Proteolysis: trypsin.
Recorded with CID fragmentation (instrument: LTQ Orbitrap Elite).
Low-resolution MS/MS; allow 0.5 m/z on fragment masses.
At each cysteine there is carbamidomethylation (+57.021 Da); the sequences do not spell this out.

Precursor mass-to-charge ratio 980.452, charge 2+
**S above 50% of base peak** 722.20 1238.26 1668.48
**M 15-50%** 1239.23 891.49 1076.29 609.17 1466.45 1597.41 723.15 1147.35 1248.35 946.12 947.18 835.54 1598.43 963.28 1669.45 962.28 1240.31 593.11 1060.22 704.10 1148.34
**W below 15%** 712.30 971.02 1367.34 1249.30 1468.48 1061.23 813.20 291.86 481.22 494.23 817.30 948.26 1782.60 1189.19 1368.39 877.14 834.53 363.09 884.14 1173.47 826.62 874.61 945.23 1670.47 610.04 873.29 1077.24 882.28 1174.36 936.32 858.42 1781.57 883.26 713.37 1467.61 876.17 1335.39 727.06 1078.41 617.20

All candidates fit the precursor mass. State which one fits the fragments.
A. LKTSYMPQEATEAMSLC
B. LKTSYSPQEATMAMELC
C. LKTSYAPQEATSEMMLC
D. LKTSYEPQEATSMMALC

D, which is LKTSYEPQEATSMMALC. Match counts for b and y ions: 9 for A, 7 for B, 8 for C and 21 for D.

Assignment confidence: 0.99
Identified fragments: 291.86 [y2+], 363.09 [y3+], 593.11 [b5+], 704.10 [b6-H2O+], 722.20 [b6+], 723.15 [b6+ 13C], 813.20 [y7+], 884.14 [y8+], 891.49 [b16++], 1076.29 [b9+], 1077.24 [b9+ 13C], 1147.35 [b10+], 1148.34 [b10+ 13C], 1238.26 [y11+], 1239.23 [y11+ 13C], 1248.35 [b11+], 1249.30 [b11+ 13C], 1335.39 [b12+], 1367.34 [y12+], 1368.39 [y12+ 13C], 1466.45 [b13+], 1467.61 [b13+ 13C], 1597.41 [b14+], 1598.43 [b14+ 13C], 1668.48 [b15+], 1669.45 [b15+ 13C], 1781.57 [b16+], 1782.60 [b16+ 13C]